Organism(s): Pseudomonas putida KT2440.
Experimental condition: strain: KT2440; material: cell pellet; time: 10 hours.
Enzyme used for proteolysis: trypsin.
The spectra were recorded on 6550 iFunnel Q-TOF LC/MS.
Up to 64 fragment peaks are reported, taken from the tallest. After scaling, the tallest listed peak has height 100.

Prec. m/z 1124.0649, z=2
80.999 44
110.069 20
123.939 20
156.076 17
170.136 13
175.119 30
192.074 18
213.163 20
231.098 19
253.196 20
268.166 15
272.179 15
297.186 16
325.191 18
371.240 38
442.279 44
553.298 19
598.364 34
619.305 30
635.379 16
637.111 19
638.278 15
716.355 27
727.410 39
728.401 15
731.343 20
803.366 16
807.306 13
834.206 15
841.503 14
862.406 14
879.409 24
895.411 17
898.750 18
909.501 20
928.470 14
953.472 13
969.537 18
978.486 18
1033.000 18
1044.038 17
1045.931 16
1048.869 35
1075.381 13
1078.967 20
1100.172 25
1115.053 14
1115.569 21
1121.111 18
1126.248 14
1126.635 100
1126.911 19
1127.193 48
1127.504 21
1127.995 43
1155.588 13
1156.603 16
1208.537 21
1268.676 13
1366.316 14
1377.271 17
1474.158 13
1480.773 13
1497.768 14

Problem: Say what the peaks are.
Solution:
y4	442.279
y7	727.410
y3	371.240
y6	598.364
y1	175.119
b6	619.305
precursor-NH3^2	1115.569
y9	969.537
internal-VAP	268.166
y14	1497.768
precursor-H2O^2	1115.053
y14-NH3	1480.773
y12	1268.676
y11	1155.588

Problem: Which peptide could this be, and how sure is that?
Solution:
  FATEGLMQTLADELEGVAPVR [99%]

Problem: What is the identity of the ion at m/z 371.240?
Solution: Peak at m/z 371.240, assigned y3: the last 3 residues (PVR), charge 1+.

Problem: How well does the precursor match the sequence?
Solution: From the calculated m/z, 1124.0699, an error of -4.5 ppm follows.

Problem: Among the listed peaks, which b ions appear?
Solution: b6.

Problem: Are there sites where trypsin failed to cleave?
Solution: Zero missed sites.